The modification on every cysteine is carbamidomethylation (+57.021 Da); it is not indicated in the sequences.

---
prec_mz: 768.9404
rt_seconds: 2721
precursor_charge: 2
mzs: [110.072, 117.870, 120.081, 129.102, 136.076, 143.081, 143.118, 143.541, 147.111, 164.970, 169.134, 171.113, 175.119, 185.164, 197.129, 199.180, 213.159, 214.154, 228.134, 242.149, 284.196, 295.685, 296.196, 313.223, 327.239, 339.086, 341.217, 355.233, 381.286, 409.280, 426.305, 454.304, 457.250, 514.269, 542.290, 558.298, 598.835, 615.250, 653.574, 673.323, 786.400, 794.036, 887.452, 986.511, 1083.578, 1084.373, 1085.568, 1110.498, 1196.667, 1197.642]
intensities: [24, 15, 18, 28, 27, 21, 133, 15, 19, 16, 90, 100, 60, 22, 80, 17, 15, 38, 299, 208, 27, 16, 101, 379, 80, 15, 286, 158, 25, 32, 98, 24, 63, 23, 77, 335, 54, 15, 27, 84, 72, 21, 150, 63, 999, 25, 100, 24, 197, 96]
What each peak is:
y1 +R: 175.119
y4 +PAN: 457.250
y5 +T: 558.298
y6 +D: 673.323
y7 +L: 786.400
y8 +T: 887.452
y9 +V: 986.511
y10 +P: 1083.578
y10^2: 542.290
y11 +L: 1196.667
y11^2: 598.835
b2 +VA: 171.113
b3 +G: 228.134
b4 +I: 341.217
b5 +L: 454.304
a2: 143.118
a4: 313.223
a5: 426.305
internal PV-CO: 169.134
internal PV: 197.129
internal AGI: 242.149
internal GIL: 284.196
internal AGIL: 355.233
Top candidate: VAGILPVTLDTPANR (99%)
Mods: none; Formula: C68H117N19O21; Intensity explained: 82%; Source protein: 6,7-dihydropteridine reductase (TGGT1_285750, S7VWK1); Location: 388-402; Taxon: Toxoplasma gondii

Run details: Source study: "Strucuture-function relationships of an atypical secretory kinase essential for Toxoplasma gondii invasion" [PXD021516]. The material is from Toxoplasma gondii GT1. Protease used: trypsin. The experiment used Q Exactive Plus as its mass spectrometer.